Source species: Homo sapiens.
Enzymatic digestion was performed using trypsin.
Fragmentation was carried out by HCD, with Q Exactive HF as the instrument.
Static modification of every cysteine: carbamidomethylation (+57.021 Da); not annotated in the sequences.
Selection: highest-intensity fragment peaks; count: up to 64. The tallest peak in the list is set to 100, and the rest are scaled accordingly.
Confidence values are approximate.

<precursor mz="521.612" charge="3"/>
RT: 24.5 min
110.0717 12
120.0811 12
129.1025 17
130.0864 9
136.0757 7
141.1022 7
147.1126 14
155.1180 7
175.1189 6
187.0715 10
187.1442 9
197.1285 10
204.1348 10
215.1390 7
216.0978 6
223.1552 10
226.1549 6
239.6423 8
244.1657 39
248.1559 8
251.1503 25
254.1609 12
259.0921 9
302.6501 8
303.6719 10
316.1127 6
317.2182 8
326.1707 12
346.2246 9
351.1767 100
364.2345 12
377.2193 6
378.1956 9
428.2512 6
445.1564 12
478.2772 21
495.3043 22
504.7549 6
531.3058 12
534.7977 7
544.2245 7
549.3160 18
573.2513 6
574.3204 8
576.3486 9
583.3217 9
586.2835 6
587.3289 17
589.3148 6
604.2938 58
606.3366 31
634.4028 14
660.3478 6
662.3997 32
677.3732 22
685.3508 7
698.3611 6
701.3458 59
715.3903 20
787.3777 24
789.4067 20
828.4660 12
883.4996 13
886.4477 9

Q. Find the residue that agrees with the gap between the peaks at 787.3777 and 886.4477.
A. Gap: 99.0700 | Match: valine (V) | Residue mass: 99.0684

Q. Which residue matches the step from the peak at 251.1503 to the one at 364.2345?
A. With a residue mass of 113.0841, leucine or isoleucine (L/I) matches the gap of 113.0842.

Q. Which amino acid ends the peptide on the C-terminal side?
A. Lysine (K)

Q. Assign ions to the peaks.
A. 147.11 (y1 +K), 244.17 (y2 +P), 787.38 (y7), 886.45 (y8 +V), 251.15 (b2 +HL), 364.23 (b3 +L), 478.28 (b4 +N), 239.64 (b4++), 606.34 (b5 +Q), 303.67 (b5++), 677.37 (b6 +A), 129.10 (y1-H2O), 130.09 (y1-NH3), 226.15 (y2-H2O), 346.22 (b3-H2O), 589.31 (b5-NH3), 660.35 (b6-NH3), 223.16 (a2), 316.11 (int. GEE), 326.17 (int. EVP), 445.16 (int. GEEE), 110.07 (imm H)

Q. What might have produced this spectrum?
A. HLLNQAVGEEEVPK 99%

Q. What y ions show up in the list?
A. y1, y2, y7 and y8.

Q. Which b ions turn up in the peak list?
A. b2, b3, b4, b5 and b6.

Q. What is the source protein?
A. Nuclear speckle splicing regulatory protein 1 (NSRP1, Q9H0G5), residues 186 to 199.

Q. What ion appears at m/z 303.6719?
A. Peak m/z 303.6719 -> b5++: the first 5 residues (HLLNQ), charge 2+.